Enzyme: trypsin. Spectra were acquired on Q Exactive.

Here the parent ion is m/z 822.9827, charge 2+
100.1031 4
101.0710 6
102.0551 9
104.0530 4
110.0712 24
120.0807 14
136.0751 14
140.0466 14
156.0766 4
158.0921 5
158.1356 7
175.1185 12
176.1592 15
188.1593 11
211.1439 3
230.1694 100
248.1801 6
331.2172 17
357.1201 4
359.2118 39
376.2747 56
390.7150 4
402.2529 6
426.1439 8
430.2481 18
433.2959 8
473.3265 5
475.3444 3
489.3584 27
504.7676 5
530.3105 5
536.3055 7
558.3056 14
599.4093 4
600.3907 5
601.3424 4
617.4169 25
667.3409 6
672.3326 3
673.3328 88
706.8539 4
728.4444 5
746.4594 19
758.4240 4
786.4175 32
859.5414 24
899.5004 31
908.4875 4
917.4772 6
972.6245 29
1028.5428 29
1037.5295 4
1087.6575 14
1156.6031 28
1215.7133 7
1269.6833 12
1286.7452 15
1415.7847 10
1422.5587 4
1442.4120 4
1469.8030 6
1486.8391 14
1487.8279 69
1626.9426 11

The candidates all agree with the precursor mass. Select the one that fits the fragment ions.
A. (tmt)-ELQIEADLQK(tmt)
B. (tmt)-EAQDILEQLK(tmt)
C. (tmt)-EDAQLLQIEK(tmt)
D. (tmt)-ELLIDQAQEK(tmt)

It's B: (tmt)-EAQDILEQLK(tmt).

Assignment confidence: 0.99
Peaks accounted for: 101.07: immonium Q, 102.06: immonium E, 230.17: cleaved tag, 331.22: a_1, 359.21: b_1, 376.27: y_1, 402.25: a_2, 430.25: b_2, 489.36: y_2, 530.31: a_3, 558.31: b_3, 599.41: y_3-H2O, 600.39: y_3-NH3, 617.42: y_3, 673.33: b_4, 728.44: y_4-H2O, 746.46: y_4, 758.42: a_5, 786.42: b_5, 859.54: y_5, 899.50: b_6, 972.62: y_6, 1028.54: b_7, 1087.66: y_7, 1156.60: b_8, 1215.71: y_8, 1269.68: b_9, 1286.75: y_9